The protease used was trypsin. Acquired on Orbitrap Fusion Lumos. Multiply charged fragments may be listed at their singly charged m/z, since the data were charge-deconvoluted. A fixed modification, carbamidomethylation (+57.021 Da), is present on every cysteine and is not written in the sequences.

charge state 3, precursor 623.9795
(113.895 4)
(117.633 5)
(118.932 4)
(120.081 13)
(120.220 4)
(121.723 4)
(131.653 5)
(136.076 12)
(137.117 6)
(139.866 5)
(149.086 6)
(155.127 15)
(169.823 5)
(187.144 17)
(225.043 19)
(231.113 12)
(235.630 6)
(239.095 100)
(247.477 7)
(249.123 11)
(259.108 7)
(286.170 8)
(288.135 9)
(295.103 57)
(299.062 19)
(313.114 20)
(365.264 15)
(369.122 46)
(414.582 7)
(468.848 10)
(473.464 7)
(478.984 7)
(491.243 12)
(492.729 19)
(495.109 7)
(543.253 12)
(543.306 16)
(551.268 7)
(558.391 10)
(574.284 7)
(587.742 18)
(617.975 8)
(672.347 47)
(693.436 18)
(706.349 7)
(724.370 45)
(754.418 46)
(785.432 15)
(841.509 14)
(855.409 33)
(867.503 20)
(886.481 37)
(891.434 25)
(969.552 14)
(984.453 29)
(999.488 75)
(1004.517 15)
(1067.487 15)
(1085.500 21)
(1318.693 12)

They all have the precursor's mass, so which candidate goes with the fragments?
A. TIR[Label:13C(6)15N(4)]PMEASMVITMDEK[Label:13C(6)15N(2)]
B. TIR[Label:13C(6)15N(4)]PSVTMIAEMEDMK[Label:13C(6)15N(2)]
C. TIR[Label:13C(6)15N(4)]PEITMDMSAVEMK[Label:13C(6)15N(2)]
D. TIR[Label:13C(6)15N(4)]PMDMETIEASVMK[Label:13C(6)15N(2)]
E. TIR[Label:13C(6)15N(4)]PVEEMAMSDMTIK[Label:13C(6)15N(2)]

D: TIR[Label:13C(6)15N(4)]PMDMETIEASVMK[Label:13C(6)15N(2)]. Matched b and y fragment ions: 1 for A, 2 for B, 3 for C, 12 for D and 1 for E.

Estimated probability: 0.99
Annotation: 672.35 (y6); 724.37 (b6); 886.48 (y8); 855.41 (b7); 984.45 (b8); 1085.50 (b9); 492.73 (b8++); 187.14 (a2); 543.31 (y5); 155.13 (y1); 785.43 (y7); 1067.49 (b9-H2O); 543.25 (b9++); 617.98 (parent-H2O+++); 286.17 (y2); 137.12 (y1-H2O)